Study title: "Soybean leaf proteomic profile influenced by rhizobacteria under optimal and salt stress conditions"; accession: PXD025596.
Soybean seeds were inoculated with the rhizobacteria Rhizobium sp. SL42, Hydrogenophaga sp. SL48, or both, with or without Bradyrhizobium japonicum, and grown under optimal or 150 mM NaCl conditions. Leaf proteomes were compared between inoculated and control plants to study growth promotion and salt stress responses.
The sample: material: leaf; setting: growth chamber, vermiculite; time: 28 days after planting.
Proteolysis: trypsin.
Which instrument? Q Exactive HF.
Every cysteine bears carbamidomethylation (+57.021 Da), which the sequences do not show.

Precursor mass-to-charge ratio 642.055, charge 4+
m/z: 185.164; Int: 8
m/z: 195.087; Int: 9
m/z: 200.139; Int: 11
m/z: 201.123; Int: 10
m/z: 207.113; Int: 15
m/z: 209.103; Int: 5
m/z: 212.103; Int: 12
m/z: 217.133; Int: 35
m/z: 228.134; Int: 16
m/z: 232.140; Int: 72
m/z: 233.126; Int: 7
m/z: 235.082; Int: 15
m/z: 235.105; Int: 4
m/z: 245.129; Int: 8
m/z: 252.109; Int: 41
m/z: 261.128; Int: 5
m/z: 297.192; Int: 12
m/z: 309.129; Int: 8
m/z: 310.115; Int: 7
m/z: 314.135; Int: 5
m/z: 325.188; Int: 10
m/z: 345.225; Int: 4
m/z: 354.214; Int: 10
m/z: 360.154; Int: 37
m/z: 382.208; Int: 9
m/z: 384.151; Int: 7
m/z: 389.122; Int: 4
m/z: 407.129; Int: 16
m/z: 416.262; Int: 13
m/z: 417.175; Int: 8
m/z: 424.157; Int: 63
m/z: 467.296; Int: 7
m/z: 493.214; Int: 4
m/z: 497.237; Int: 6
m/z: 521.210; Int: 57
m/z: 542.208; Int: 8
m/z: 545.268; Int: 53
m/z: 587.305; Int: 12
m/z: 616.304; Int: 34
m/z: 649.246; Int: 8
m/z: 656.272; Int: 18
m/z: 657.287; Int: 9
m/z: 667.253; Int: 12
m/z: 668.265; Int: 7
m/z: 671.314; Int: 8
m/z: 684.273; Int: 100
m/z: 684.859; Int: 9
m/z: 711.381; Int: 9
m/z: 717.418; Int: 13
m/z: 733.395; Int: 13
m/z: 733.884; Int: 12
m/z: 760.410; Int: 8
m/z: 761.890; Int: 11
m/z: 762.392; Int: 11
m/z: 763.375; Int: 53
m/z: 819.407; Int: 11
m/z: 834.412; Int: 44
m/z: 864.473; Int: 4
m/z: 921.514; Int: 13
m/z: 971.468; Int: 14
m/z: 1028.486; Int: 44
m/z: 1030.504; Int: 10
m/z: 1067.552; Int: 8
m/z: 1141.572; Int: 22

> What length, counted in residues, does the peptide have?
Length: 25 residues.

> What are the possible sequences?
NHGDPYPFDGPGGILGHAFAPTDGR
Conf.: 99%

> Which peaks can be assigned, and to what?
y2 +GR (232.140), y5 +PTD (545.268), y6 +A (616.304), y7 +F (763.375), y8 +A (834.412), y9 +H (971.468), y10 +G (1028.486), y11 +L (1141.572), y14++ +GGI (684.859), y16++ +GP (761.890), y17++ +D (819.407), b2 +NH (252.109), b3 +G (309.129), b4 +D (424.157), b5 +P (521.210), b6 +Y (684.273), b13++ (656.272), b2-NH3 (235.082), b4-NH3 (407.129), b6-NH3 (667.253), b10-NH3++ (542.208), a5 (493.214), int HG (195.087), int HA (209.103), int GPG (212.103), int PF-CO (217.133), int GGI (228.134), int PF (245.129), int HGD (310.115), int PTD (314.135), int PGGI (325.188), int PFD (360.154), int PFDG (417.175), y16++ iso1 (762.392)

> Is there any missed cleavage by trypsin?
The peptide contains none.

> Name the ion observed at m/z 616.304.
m/z 616.304 is identified as y6, representing the last 6 residues (APTDGR), charge 1+.